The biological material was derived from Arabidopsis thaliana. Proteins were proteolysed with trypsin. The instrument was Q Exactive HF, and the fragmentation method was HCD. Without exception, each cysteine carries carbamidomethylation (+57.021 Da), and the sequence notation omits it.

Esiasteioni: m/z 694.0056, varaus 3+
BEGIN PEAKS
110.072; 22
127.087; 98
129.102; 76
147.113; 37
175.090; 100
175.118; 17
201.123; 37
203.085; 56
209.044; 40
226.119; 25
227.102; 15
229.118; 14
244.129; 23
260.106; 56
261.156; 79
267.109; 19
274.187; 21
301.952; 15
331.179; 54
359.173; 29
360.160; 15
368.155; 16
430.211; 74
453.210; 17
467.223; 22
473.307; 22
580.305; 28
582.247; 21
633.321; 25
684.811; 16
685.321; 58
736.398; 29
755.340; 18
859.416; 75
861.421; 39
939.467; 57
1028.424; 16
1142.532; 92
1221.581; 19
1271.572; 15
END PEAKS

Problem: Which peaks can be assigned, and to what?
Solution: 110.072: imm H, 175.090: a2, 175.118: y1, 201.123: internal VT, 203.085: b2, 227.102: internal EP, 229.118: internal EV, 260.106: b3, 267.109: internal HE, 274.187: y2, 331.179: a4, 359.173: b4, 368.155: internal THE, 430.211: y7++, 467.223: internal VTHE, 633.321: y5, 755.340: y13++, 859.416: y7, 861.421: y15++, 939.467: y17++, 1142.532: y10, 1221.581: b12, 1271.572: y11

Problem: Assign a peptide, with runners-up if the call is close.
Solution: AMGVIVTHEPGEPETEEVR 99%

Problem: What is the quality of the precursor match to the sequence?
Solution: m/z (calc) = 694.0054; error = +0.3 ppm.

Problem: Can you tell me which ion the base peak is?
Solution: What appears at m/z 175.090 is a2, namely the first 2 residues (AM), charge 1+, minus CO.

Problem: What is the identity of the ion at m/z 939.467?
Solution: m/z 939.467 represents y17++, namely the last 17 residues (GVIVTHEPGEPETEEVR), charge 2+.

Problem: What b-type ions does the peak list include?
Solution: b2, b3, b4 and b12.